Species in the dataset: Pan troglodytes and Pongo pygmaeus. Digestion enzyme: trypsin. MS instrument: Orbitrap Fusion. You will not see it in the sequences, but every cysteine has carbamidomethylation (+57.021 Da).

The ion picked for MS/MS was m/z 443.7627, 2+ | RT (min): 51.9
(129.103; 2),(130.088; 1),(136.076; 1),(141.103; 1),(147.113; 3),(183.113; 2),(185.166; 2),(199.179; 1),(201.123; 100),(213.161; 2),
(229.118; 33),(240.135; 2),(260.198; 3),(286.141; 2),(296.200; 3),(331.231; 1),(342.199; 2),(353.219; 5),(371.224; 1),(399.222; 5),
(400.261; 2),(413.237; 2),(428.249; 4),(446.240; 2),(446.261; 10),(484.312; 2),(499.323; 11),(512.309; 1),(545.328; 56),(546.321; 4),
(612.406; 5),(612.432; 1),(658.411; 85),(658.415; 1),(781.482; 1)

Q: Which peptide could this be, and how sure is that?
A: DLIVS[+27.9949]ALK
Certainty: 90%

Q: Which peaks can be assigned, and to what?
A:
ion	m/z
y(1) +K	147.11
y(2) +L	260.20
y(3) +A	331.23
y(4) +S[+27.9949]	446.26
y(5) +V	545.33
y(6) +I	658.42
b(2) +DL	229.12
b(3) +I	342.20
y(1)-H2O	129.10
y(1)-NH3	130.09
y(4)-H2O	428.25
a(2)	201.12
internal IV-CO	185.17
internal IV	213.16
internal VS[+27.9949]A	286.14
internal IVS[+27.9949]A	399.22

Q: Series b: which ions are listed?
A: b2 and b3.

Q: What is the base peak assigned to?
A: The peak at m/z 201.123 is the ion a(2), which here means the first 2 residues (DL), charge 1+, minus CO.

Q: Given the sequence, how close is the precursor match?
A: Error in ppm: -7.1 (calculated m/z 443.7658).

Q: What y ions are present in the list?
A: y1, y2, y3, y4, y5 and y6.